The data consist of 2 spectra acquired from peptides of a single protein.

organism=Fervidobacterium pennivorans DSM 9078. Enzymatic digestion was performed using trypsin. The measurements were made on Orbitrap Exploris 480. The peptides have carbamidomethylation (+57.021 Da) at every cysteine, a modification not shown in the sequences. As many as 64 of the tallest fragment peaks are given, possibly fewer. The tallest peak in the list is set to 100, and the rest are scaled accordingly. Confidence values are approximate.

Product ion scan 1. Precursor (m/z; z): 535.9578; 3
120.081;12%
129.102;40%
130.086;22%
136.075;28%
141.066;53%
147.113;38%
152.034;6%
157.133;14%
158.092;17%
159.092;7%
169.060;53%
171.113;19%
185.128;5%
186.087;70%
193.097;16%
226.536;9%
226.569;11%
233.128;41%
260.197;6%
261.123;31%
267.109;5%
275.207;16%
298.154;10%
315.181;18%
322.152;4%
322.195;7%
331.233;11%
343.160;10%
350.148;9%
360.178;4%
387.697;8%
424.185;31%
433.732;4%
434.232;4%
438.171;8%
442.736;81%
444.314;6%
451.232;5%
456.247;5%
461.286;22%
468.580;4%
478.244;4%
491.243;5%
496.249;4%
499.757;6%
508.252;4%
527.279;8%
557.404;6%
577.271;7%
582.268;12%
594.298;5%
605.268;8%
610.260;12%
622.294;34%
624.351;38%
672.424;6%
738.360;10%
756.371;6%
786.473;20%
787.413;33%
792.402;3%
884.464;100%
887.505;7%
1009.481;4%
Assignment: AIHEGNPTNDLIAIK (near certain, 99%)
Fragment annotation:
- 129.102: y1-H2O
- 130.086: y1-NH3
- 147.113: y1
- 157.133: a2
- 185.128: b2
- 260.197: y2
- 331.233: y3
- 360.178: b7++
- 444.314: y4
- 451.232: b4
- 508.252: b5
- 557.404: y5
- 594.298: a6
- 605.268: b6-NH3
- 622.294: b6
- 672.424: y6
- 786.473: y7

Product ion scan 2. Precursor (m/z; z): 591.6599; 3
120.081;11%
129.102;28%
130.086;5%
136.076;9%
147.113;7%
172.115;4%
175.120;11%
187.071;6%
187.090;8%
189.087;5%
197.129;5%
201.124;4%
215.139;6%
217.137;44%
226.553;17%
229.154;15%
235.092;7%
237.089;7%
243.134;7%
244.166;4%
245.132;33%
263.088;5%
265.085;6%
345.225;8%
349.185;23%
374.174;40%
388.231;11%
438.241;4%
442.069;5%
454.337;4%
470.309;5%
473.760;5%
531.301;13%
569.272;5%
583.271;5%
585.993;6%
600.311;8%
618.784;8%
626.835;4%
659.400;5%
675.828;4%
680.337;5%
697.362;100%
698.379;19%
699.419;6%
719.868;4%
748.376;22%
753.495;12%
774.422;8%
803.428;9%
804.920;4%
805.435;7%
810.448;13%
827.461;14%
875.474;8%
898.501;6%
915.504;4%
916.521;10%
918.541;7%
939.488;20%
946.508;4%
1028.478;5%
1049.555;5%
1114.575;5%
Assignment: LRTVLDEATDKWGIR (near certain, 98%)
Fragment annotation:
- 175.120: y1
- 345.225: y3
- 438.241: y7++
- 470.309: b4
- 473.760: y8++
- 531.301: y4
- 659.400: y5
- 774.422: y6
- 827.461: b7
- 875.474: y7
- 898.501: b8
- 946.508: y8
- 1114.575: b10
Likely also present: MLEIPPDVGGR [z=2] - b2 245.132, b3 374.174, y4 388.231, y6 600.311, y7 697.362, y8 810.448, y9 939.488

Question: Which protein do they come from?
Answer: Membrane protease subunit, stomatin/prohibitin (Ferpe_0943, H9UC10).

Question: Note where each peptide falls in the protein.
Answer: LRTVLDEATDKWGIR (138-152), AIHEGNPTNDLIAIK (245-259).

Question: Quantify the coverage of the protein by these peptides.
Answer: Of the 312 residues in the protein, the peptides cover 30, or 10%.